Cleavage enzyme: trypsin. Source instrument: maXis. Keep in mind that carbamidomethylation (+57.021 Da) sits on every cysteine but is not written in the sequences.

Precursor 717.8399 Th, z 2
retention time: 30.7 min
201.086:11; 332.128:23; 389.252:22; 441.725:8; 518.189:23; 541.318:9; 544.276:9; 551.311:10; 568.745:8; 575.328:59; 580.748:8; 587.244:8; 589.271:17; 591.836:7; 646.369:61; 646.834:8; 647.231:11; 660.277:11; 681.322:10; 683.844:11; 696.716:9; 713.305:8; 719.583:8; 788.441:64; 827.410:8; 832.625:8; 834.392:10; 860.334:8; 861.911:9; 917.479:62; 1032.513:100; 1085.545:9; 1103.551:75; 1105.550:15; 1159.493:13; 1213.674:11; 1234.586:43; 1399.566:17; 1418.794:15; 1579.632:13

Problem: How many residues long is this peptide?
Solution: Length: 13 residues.

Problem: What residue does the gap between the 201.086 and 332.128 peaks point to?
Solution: They sit 131.042 apart, and that matches methionine (M) (residue mass 131.040).

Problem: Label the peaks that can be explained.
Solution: y3 +LTR at 389.252, y4 +W at 575.328, y5 +A at 646.369, y7 +AA at 788.441, y8 +Q[Deamidated] at 917.479, y9 +D at 1032.513, y10 +A at 1103.551, y11 +M at 1234.586, b2 +AE at 201.086, b3 +M at 332.128, b5 +AD at 518.189, b6 +Q[Deamidated] at 647.231, b9 +AAA at 860.334, b11 +WL at 1159.493, y10-H2O at 1085.545

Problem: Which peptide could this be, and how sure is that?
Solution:
1) AEMADQ[Deamidated]AAAWLTR (0.99)

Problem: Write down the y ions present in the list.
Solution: y3, y4, y5, y7, y8, y9, y10 and y11.